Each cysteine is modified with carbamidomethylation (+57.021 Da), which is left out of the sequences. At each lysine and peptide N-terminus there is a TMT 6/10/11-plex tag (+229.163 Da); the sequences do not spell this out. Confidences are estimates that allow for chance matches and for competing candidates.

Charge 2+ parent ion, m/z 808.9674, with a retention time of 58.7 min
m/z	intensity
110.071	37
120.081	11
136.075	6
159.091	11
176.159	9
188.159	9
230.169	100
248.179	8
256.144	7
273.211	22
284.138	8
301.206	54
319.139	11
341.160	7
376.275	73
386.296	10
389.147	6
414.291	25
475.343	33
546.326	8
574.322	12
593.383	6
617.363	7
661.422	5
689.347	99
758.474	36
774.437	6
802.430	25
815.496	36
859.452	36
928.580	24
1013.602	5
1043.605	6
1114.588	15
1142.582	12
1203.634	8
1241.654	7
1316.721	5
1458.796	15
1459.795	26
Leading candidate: ALCDLGPWVK
Match confidence: firm, 99%
Could also be: nothing close
Molecular formula: C69[13C]8H123N15[15N]2O18S | Calculated monoisotopic mass: 1615.9162 Da | Error: +2.5 ppm | Explained intensity: 82% | Bond coverage: 9 of 9 | From protein: Vitamin K epoxide reductase complex subunit 1-like protein 1 (VKORC1L1, Q8N0U8) | Residues: 48-57 | Species: Homo sapiens | Measured neutral mass: 1615.920 Da
Peaks accounted for: 159.091 W immonium; 230.169 intact tag; 256.144 int PW-CO; 273.211 a1; 284.138 int PW; 301.206 b1; 341.160 int GPW; 376.275 y1; 386.296 a2; 389.147 int LCD; 414.291 b2; 475.343 y2; 546.326 a3; 574.322 b3; 661.422 y3; 689.347 b4; 758.474 y4; 774.437 a5; 802.430 b5; 815.496 y5; 859.452 b6; 928.580 y6; 1043.605 y7; 1114.588 a8; 1142.582 b8; 1203.634 y8; 1241.654 b9; 1316.721 y9

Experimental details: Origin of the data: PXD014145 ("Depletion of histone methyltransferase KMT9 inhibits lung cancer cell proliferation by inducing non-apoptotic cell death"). This one is from Homo sapiens. Cells lysed in RapiGest/HEPES, reduced (DTT), alkylated (iodoacetamide), two-step trypsin digestion, iST desalting, TMT-10plex labelling, high-pH reversed-phase fractionation; nanoLC C18 on Q Exactive Plus, DDA top-10. Cleaved with trypsin. MS/MS fragmentation: HCD.